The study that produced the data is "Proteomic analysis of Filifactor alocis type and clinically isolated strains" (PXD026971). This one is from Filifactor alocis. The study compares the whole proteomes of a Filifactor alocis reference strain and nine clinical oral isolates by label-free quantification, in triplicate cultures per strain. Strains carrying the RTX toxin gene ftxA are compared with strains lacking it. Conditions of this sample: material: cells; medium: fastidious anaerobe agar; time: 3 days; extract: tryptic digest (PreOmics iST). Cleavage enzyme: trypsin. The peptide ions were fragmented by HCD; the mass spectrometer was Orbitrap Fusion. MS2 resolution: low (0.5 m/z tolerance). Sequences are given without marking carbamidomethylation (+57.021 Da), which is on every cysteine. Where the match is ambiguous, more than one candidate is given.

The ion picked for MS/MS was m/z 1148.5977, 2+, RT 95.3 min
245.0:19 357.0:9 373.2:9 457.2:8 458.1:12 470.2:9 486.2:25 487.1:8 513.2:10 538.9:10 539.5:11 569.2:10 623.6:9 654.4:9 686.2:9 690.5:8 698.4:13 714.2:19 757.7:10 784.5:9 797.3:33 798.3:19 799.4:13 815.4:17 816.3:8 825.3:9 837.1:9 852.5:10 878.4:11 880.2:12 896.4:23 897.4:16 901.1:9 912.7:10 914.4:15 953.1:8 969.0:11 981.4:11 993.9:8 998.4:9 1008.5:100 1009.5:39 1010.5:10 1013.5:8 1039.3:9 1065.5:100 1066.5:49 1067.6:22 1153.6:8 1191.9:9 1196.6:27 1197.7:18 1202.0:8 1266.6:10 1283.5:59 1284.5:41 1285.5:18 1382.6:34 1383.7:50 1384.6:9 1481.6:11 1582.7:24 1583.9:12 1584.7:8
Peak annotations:
245.0 → b2
458.1 → a5
486.2 → y4 or b5
686.2 → y6 or a7
714.2 → b7
797.3 → b8-H2O
798.3 → b8-H2O iso1
815.4 → b8
816.3 → b8 iso1
896.4 → b9-H2O
897.4 → b9-H2O iso1
914.4 → b9
1008.5 → y9
1009.5 → y9 iso1
1013.5 → b10
1065.5 → y10
1066.5 → y10 iso1
1196.6 → y11
1197.7 → y11 iso1
1266.6 → y12-NH3
1283.5 → y12
1284.5 → y12 iso1
1382.6 → y13
1481.6 → y14
1582.7 → y15
1583.9 → y15 iso1
Peptide call: DEIGAEVTVVSMGPPQAEVVLR (90%)
Mods: none
Calculated mass: 2295.1780 Da
Error: +1.2 ppm
Matched intensity: 64%
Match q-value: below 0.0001
Protein match: Electron transfer flavoprotein small subunit (HMPREF0389_00743, D6GPX0)
Residues the ladder does not order: D1-E2, I3-V7, P14-R22